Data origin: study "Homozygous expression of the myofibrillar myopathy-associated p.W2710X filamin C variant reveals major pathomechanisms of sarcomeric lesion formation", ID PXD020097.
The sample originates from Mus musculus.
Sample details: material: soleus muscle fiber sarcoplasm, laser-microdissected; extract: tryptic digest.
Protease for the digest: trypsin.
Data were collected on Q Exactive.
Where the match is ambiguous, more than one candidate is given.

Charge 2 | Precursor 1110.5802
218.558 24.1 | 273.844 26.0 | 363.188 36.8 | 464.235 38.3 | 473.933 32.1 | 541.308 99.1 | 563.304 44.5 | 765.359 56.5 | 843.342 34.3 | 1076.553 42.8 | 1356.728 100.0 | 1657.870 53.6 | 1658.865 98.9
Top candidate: (cam)-VLDRPGPPEGPLAVSDVTSEK
Match confidence: 35%
Other contenders: something unlisted (prob. 65%)
Annotation:
218.558 24.1 "none" | 273.844 26.0 "none" | 363.188 36.8 "y3" | 464.235 38.3 "y4" | 473.933 32.1 "none" | 541.308 99.1 "b4" | 563.304 44.5 "y5" | 765.359 56.5 "y7" | 843.342 34.3 "none" | 1076.553 42.8 "none" | 1356.728 100.0 "b13" | 1657.870 53.6 "b16" | 1658.865 98.9 "b16 isotope"